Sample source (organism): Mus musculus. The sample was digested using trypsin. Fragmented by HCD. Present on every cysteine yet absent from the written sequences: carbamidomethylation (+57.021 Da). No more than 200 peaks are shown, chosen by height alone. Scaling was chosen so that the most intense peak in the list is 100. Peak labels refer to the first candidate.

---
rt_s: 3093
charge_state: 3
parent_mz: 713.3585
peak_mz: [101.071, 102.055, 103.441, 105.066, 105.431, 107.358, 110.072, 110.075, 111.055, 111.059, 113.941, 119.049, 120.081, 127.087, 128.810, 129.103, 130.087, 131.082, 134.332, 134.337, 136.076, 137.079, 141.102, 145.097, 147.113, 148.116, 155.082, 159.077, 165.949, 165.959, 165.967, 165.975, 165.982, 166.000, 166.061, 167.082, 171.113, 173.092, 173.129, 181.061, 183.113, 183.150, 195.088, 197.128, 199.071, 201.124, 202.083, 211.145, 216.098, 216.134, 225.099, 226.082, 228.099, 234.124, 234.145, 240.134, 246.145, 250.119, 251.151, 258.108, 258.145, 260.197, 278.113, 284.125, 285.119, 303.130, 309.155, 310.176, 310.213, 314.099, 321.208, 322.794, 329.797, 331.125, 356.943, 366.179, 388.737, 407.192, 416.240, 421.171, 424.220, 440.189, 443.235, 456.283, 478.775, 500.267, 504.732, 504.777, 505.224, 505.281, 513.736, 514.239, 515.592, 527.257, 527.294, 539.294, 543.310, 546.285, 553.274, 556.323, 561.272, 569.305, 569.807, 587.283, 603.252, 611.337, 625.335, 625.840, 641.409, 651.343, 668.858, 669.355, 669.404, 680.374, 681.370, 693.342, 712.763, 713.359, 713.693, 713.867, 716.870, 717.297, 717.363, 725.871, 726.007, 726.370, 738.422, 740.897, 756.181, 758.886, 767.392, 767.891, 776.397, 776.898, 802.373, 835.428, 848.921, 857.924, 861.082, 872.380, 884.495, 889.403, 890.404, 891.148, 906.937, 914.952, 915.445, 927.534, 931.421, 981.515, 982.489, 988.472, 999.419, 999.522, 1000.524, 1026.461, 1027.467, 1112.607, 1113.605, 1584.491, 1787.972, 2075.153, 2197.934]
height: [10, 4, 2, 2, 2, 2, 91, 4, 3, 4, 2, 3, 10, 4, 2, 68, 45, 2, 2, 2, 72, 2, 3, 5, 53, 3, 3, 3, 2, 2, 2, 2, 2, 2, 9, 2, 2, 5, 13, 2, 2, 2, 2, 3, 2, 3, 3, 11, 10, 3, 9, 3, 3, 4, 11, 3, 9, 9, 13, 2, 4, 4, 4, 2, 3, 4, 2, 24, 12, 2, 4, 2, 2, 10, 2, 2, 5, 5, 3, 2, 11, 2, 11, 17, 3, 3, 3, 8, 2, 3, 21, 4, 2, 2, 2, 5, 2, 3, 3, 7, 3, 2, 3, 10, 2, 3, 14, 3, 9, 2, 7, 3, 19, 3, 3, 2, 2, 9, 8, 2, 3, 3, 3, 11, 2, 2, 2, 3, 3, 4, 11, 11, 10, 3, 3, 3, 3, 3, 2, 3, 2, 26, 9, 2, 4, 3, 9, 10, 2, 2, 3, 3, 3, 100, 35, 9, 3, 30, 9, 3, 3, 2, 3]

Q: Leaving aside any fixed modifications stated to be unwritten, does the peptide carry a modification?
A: No.

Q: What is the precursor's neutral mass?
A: Multiplying (m/z − 1.00728) by 3 gives a neutral mass of 2137.054 Da.

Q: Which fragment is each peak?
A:
101.07: imm. Q
110.07: imm. H
129.10: y1-H2O
130.09: y1-NH3
131.08: a2
136.08: imm. Y
137.08: imm. Y isotope
147.11: y1
148.12: y1 isotope
159.08: b2
173.13: internal IS-CO
183.11: internal IS-H2O
201.12: internal IS
202.08: internal SN
216.10: internal SQ
225.10: internal HS
250.12: internal YN-CO
251.15: internal IH
278.11: internal YN
285.12: internal SNT-H2O
303.13: internal SNT
310.18: y2
331.13: internal SQD
366.18: internal DIH
407.19: y3-NH3
424.22: y3
440.19: internal HSNT
443.24: b4
500.27: b9++
504.73: y8-H2O++
505.22: y8-NH3++
513.74: y8++
514.24: y8++ isotope
539.29: b5-NH3
556.32: b5
561.27: y9-H2O++
587.28: y4
625.34: b11++
625.84: b11++ isotope
641.41: a6
668.86: b12++
669.36: b12++ isotope
669.40: b6
713.36: precursor+++
713.69: precursor+++ isotope
716.87: b13-H2O++
717.36: b13-NH3++
725.87: b13++
726.37: b13++ isotope
738.42: b7-H2O
767.39: b14-H2O++
767.89: b14-H2O++ isotope
776.40: b14++
776.90: b14++ isotope
802.37: y6
848.92: b15-H2O++
857.92: b15++
872.38: y7-NH3
884.50: b8
889.40: y7
890.40: y7 isotope
914.95: b16++
981.52: b9-H2O
982.49: b9-NH3
999.52: b9
1000.52: b9 isotope
1026.46: y8
1027.47: y8 isotope
1112.61: b10
1113.61: b10 isotope

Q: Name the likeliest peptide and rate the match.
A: ASQRLISQDIHSNTYNYK
Confidence: very strong

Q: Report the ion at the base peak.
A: m/z 999.522 is assigned as b9, that is, the first 9 residues (ASQRLISQD), charge 1+.

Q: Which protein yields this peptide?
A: 60S ribosomal export protein NMD3 (Nmd3, Q99L48), residues 222 to 239.

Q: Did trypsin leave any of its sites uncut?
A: Missed cleavage count: 1; located after R4.